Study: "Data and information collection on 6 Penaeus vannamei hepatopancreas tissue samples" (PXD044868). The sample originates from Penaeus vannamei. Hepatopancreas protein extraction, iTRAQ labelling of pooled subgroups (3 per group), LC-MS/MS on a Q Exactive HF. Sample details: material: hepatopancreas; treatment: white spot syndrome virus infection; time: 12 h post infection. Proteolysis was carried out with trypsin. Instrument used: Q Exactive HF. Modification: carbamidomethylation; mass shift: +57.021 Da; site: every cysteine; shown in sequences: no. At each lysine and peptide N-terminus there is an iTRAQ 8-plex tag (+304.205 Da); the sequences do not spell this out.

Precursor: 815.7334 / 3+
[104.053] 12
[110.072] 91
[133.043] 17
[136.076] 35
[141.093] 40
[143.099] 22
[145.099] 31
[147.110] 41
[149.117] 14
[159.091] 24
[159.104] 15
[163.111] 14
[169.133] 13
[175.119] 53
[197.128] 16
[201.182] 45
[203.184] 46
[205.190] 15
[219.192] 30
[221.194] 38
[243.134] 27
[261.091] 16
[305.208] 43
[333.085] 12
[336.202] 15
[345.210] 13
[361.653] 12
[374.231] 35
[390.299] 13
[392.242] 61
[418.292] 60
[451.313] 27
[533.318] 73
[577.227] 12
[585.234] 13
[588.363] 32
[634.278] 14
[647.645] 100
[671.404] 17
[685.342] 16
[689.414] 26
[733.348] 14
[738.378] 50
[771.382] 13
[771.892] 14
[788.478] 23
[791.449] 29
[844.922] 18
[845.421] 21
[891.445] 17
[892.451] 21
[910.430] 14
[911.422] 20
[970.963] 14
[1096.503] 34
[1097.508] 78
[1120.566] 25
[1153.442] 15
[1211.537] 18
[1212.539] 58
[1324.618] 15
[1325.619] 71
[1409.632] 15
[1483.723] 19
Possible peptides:
1) SPVTVCGDVHGQFHDLMEL (confidence 90%)
Precursor error: +0.5 ppm
Share of listed intensity explained: 26%
Bond coverage: 8 of 18
Source protein: protein-serine/threonine phosphatase (C7M84_023781, A0A3R7SZH9)
Location: 44-62
Species: Penaeus vannamei
Neutral mass: 2444.178 Da
Cleavage: one end was not made by the enzyme
Stretches of unproven order: P2-V3, C6-D8, V9-Q12, H14-D15, L16-L19
Matched peaks: immonium H (110.072) | y11 (1325.619) | b1 (392.242) | b3 (588.363) | y2-H2O (243.134) | b4 (689.414) | b8 (1120.566) | b5 (788.478) | b13++ isotope (845.421) | b13++ (844.922) | immonium C(cam) (133.043) | b4-H2O (671.404) | b15++ (970.963) | b12++ (771.382) | immonium M (104.053) | internal-CGD (333.085)